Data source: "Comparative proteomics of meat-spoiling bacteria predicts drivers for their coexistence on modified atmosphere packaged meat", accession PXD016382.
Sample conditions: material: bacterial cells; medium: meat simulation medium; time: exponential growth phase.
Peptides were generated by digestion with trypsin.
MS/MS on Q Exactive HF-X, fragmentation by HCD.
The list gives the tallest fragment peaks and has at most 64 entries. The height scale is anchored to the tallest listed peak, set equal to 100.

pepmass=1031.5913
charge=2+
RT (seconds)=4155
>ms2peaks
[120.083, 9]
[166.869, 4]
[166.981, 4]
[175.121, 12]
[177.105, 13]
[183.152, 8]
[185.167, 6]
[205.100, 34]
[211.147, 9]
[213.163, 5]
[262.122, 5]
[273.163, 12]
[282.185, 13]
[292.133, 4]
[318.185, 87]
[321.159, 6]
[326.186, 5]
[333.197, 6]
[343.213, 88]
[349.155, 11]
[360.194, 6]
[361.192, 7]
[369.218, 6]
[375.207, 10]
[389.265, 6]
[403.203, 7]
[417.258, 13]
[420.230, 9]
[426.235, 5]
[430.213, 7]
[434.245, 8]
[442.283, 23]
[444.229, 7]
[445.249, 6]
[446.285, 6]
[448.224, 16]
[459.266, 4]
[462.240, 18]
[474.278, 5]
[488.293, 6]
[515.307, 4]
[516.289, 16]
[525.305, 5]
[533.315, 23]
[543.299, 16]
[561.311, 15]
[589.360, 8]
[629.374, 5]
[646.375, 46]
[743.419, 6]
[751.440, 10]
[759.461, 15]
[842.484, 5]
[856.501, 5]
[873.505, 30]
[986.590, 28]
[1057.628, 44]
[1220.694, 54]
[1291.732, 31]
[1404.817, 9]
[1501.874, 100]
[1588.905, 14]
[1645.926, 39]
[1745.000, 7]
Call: GFIVGSPLAYALNIGFVPAR (confidence 99%)
Mods: none
Calculated monoisotopic mass: 2061.1411 Da
Error: +13.0 ppm
Explained intensity: 83%
Bonds covered: 16 of 19
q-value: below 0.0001
Observed mass: 2061.168 Da
Fragment matches: {"F immonium": 120.083, "y1+": 175.121, "a2+": 177.105, "PL-CO internal": 183.152, "IV-CO internal": 185.167, "b2+": 205.100, "PL internal": 211.147, "IV internal": 213.163, "PLA internal": 282.185, "b3+": 318.185, "y3-NH3+": 326.186, "y3+": 343.213, "SPLA internal": 369.218, "b4+": 417.258, "y4+": 442.283, "PLAY internal": 445.249, "a5+": 446.285, "YALN internal": 462.240, "b5+": 474.278, "PLAYA internal": 516.289, "a6+": 533.315, "b6-H2O+": 543.299, "b6+": 561.311, "PLAYAL internal": 629.374, "y6+": 646.375, "y14++": 751.440, "y7+": 759.461, "b9+": 842.484, "y8+": 873.505, "y9+": 986.590, "y10+": 1057.628, "y11+": 1220.694, "y12+": 1291.732, "y13+": 1404.817, "y14+": 1501.874, "y15+": 1588.905, "y16+": 1645.926, "y17+": 1745.000}